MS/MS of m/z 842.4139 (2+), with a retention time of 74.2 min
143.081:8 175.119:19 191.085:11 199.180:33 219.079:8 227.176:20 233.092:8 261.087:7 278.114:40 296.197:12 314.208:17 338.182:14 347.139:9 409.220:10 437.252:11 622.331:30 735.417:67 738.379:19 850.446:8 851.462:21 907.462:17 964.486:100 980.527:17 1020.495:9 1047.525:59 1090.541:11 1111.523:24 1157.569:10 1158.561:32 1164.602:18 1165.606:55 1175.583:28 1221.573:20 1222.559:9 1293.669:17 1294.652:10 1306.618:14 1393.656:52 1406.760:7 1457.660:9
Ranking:
1. LISMQM[Oxidation]GGDLGQVYR, probability 99%
Formula: C71H118N20O23S2; Precursor error: +0.7 ppm; Matched intensity: 66%; Bonds covered: 11 of 14; Precursor neutral mass: 1682.813 Da; Residues the ladder does not order: M4-Q5, G11-Q12
Matched peaks:
175.119 → y1
191.085 → SM-CO internal
199.180 → a2
219.079 → SM internal
227.176 → b2
296.197 → b3-H2O
314.208 → b3
338.182 → y2
347.139 → SMQ internal
437.252 → y3
622.331 → y5
735.417 → y6
850.446 → y7
907.462 → y8
964.486 → y9
1047.525 → y10-CH4SO
1111.523 → y10
1175.583 → y11-CH4SO
1221.573 → y11-H2O
1222.559 → y11-NH3
1306.618 → y12-CH4SO
1393.656 → y13-CH4SO
1457.660 → y13
Further peaks fit a co-eluting peptide: YNLQGQQISLEYAR/2 at m/z 841.93, with b2 278.114, y3 409.220, y6 738.379, y7 851.462, y10 1164.602

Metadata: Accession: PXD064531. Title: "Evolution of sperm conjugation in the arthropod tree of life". Sample conditions: organism: Cuerna striata; material: spermatostyles (pooled from several males); extract: SDS-PAGE gel slice, in-gel tryptic digest; fraction: gel slice 2. The enzyme used for digestion was trypsin. Spectra from Orbitrap Fusion Lumos.